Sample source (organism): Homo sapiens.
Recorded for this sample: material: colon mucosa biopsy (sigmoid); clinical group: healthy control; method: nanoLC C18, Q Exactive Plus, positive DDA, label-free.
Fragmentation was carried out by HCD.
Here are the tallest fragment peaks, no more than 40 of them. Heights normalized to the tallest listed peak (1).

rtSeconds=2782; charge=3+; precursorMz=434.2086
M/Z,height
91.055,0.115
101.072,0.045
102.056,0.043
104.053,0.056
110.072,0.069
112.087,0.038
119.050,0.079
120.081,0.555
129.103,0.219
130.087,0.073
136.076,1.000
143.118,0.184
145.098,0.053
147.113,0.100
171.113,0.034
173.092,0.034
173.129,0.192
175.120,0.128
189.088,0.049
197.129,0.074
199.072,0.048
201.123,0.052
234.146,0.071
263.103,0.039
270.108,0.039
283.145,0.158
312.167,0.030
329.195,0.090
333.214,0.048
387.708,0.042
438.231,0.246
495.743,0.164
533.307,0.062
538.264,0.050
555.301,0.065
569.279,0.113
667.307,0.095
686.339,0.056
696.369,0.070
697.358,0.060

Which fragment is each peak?
y1 +R (175.120); y3 +PG (329.195); y7++ (387.708); y8++ +T (438.231); y9++ +D (495.743); y10++ +F (569.279); y3-NH3 (312.167); y5-NH3 (555.301); y6-NH3 (686.339); a2 (283.145); internal TA-CO (145.098); internal TA (173.092); internal FD (263.103); immonium M (104.053); immonium R-NH3 (112.087); immonium F (120.081); immonium Y (136.076)

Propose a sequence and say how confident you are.
YFDTAMSRPGR (confidence 0.99)

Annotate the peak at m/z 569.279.
The peak at m/z 569.279 belongs to y10++, i.e. the last 10 residues (FDTAMSRPGR), charge 2+.